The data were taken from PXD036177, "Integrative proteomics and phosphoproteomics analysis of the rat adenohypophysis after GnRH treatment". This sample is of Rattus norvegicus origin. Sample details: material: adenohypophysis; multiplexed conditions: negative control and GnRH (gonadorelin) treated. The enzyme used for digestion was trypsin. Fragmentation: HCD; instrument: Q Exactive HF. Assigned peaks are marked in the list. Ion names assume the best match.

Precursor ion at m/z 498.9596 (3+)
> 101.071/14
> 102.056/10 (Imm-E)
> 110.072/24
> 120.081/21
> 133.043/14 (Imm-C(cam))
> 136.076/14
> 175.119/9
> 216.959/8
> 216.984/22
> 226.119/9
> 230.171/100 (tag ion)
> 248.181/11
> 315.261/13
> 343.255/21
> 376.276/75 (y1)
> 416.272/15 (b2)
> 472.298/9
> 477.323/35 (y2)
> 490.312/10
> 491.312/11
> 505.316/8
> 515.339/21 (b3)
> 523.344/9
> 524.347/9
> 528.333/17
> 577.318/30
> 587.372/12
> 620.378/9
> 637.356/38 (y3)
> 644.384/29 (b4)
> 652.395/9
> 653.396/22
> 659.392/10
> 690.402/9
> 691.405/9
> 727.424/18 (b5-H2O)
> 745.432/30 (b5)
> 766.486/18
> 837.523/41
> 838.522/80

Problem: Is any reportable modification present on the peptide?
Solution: Yes. Reportable: a TMT 6/10/11-plex tag on the N-terminus, carbamidomethylation on C7 and a TMT 6/10/11-plex tag on K9.

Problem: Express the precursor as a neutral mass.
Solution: Taking the proton mass 1.00728 off the m/z and then multiplying by 3 gives 1493.857 Da.

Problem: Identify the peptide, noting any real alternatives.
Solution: [+229.1629]-SVVETLC[+57.0215]TK[+229.1629] - almost certain, 99%

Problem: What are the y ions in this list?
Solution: y1, y2 and y3.

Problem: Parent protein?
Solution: Inositol polyphosphate-5-phosphatase A (Inpp5a, D3ZZX1), residues 241 to 249.

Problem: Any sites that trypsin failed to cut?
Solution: No missed cleavages.